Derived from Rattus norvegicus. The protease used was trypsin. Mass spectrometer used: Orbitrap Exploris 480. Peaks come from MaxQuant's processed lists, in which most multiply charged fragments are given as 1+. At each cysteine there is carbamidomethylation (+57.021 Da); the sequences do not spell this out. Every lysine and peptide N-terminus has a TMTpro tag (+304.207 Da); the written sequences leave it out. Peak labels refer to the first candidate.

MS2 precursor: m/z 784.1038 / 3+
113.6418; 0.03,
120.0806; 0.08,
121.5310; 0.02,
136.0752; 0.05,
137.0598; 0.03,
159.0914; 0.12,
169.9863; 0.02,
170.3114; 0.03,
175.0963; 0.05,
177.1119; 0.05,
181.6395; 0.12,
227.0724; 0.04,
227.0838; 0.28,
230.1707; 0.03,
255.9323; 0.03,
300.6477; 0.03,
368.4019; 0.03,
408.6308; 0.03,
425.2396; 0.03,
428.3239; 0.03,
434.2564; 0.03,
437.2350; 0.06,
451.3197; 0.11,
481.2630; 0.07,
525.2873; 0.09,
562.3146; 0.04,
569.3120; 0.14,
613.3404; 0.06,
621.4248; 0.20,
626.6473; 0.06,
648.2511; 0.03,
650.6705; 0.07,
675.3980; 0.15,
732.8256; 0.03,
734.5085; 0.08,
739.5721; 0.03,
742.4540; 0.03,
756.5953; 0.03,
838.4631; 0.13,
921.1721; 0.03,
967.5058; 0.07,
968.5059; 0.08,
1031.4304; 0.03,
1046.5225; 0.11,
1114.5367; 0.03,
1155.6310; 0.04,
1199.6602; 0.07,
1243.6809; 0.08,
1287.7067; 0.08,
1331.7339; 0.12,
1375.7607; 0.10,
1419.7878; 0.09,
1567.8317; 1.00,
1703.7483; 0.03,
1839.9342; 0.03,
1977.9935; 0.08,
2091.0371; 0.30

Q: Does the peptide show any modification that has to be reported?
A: Yes. Reportable: oxidation on M6.

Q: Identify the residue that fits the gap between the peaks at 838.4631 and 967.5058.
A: The two peaks differ by 129.0427; this matches glutamate (E), residue mass 129.0426.

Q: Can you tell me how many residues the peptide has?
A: Its length is 14 residues.

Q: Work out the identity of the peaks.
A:
451.3197: y1
621.4248: y3
734.5085: y4
434.2564: b1
562.3146: b2
675.3980: b3
838.4631: b4
967.5058: b5
1114.5367: b6
120.0806: immonium F
136.0752: immonium Y
968.5059: b5 13C

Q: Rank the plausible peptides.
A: EQLYEM[Oxidation]FQNILGIK
Confidence: 0.99

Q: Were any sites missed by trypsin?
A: Zero.